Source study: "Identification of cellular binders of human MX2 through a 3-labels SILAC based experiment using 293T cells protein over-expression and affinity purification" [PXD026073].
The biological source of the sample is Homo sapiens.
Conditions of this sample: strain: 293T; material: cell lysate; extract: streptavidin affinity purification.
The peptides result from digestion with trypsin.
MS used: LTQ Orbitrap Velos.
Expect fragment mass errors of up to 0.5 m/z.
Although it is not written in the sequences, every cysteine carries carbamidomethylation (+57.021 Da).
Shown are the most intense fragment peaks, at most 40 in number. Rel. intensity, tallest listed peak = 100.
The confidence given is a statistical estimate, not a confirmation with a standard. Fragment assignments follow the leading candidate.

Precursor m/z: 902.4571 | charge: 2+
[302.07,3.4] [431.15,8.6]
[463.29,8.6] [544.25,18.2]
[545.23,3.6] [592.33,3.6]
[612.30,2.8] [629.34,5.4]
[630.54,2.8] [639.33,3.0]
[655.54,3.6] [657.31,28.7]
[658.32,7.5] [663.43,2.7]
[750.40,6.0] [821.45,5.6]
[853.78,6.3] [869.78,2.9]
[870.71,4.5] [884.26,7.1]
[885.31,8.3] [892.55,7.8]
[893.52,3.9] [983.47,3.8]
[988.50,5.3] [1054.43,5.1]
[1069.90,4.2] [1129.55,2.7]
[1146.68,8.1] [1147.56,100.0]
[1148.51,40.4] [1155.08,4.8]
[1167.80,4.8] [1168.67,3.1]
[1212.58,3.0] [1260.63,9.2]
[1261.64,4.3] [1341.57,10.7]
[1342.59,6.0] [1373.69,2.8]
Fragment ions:
302.07,b2
431.15,b3
463.29,y4
544.25,b4
545.23,b4 iso1
592.33,y5
629.34,a5
639.33,b5-H2O
657.31,b5
658.32,b5 iso1
663.43,y6
750.40,y7
821.45,y8
892.55,y9
983.47,b9
1054.43,b10
1129.55,y12-H2O
1147.56,y12
1148.51,y12 iso1
1212.58,b12
1260.63,y13
1261.64,y13 iso1
1341.57,b13
1342.59,b13 iso1
1373.69,y14
Hits: {"DWELLPSAAASAEPQSK(+4)": "secure, 99%"}
Formula: C79H118[2H]4N20O28
Calculated monoisotopic mass: 1802.8989 Da
Mass error: +0.4 ppm
Explained intensity: 81%
Backbone bonds with an ion: 10 of 16
Taxon: Homo sapiens
Residues whose order the peaks leave open: D1-W2, P6-A8, P14-K17